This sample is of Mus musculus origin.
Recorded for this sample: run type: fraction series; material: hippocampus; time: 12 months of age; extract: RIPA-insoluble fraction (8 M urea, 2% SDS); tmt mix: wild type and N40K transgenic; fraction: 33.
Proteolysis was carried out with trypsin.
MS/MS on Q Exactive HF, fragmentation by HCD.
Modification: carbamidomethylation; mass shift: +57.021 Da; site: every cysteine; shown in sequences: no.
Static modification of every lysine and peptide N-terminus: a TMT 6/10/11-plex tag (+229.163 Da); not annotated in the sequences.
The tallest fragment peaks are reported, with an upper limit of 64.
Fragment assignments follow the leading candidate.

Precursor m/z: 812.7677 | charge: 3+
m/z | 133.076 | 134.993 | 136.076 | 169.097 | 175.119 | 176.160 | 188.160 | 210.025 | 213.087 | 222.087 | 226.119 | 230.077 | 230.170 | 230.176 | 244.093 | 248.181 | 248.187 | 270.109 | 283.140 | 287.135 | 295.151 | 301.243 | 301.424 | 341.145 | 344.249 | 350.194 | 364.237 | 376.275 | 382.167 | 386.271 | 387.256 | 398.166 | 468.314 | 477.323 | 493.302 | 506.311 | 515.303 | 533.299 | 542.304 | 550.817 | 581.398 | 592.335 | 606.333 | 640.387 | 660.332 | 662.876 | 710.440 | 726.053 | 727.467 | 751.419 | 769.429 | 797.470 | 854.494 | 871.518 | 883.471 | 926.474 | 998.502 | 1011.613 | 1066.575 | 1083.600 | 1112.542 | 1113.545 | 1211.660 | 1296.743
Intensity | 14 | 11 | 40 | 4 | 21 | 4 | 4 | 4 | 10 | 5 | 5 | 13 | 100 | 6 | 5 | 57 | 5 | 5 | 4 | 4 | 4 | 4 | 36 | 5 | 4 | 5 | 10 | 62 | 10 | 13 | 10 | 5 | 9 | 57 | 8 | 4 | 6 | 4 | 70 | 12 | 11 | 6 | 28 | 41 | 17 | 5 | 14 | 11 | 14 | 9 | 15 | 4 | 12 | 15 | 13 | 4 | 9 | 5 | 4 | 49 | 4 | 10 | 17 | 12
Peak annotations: 136.08 immonium Y, 213.09 int. PD, 230.08 int. ND, 230.17 intact tag, 244.09 int. DQ, 270.11 int. GPD, 341.15 int. PDQ, 364.24 b4++, 376.28 y1+, 386.27 b1+, 398.17 int. GPDQ, 468.31 b2-NH3+, 477.32 y2+, 533.30 b8-H2O++, 542.30 b8++, 581.40 b3-NH3+, 606.33 b9++, 640.39 y3+, 662.88 b10++, 710.44 b4-NH3+, 727.47 b4+, 751.42 y4-H2O+, 769.43 y4+, 797.47 b5-NH3+, 854.49 b6-NH3+, 871.52 b6+, 883.47 y5+, 998.50 y6+, 1066.58 b8-NH3+, 1083.60 b8+, 1112.54 y7+, 1211.66 b9+
Proposed peptide: RVIESGPDQLNDNEYTK
Est. probability: 0.99
Mods: only the fixed ones
Theoretical neutral mass: 2435.2698 Da
Matched intensity: 68%
Bonds covered: 12 of 16
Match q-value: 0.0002
Source protein: [Pyruvate dehydrogenase [acetyl-transferring]]-phosphatase 1, mitochondrial (Pdp1, Q3UV70)
Location: 367-383
Protein's organism: Mus musculus
Neutral mass: 2435.281 Da
Residues the ladder does not order: V2-E4, S5-G6, P7-D8